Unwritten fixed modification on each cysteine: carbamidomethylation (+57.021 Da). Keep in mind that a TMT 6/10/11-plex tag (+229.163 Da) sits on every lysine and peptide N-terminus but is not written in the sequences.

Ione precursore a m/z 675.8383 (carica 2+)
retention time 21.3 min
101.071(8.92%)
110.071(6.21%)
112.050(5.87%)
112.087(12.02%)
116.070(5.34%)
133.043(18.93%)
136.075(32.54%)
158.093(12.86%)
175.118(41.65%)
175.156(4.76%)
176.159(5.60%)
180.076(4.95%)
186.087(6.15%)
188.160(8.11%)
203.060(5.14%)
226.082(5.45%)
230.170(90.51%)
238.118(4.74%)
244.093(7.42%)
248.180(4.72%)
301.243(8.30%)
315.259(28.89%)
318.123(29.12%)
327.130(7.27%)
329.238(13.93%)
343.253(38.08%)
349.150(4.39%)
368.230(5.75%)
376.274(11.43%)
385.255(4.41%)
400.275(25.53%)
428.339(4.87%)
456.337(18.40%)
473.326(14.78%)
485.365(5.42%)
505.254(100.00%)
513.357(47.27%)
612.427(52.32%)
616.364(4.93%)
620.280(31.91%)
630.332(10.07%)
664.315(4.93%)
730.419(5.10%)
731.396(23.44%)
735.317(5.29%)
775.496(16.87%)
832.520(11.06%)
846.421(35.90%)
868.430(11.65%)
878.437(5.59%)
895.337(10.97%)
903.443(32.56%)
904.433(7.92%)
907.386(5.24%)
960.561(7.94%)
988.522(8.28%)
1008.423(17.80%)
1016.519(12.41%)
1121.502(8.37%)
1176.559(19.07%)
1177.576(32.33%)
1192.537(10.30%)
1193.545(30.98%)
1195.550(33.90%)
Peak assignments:
mz,ion
112.087,imm(R-NH3)
133.043,imm(C(cam))
158.093,y1-NH3
175.118,y1
230.170,cleaved tag
315.259,a1
318.123,y2-NH3
343.253,b1
428.339,a2
456.337,b2
505.254,y4
616.364,b3
620.280,y5
731.396,b4
846.421,b5
895.337,y7
903.443,b6
1008.423,y8
1016.519,b7
1176.559,b8
Proposed peptide: LLCDN[+0.9840]GLCR (confident, 99%)
Modifications: deamidation on N5; Molecular formula: C52[13C]4H96N15[15N]O18S2; Precursor mass error: -1.0 ppm; Matched intensity: 52%; Backbone bonds with an ion: 8 of 8; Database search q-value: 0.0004; Neutral mass: 1349.662 Da; Residues the ladder does not order: none

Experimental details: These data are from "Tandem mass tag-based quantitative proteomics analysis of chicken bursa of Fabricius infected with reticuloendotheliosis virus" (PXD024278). This sample is of Gallus gallus origin. The sample: strain: specific-pathogen-free chicken; material: bursa of Fabricius; fraction: 8. Digestion of the proteins employed trypsin. Setup: Q Exactive Plus, HCD.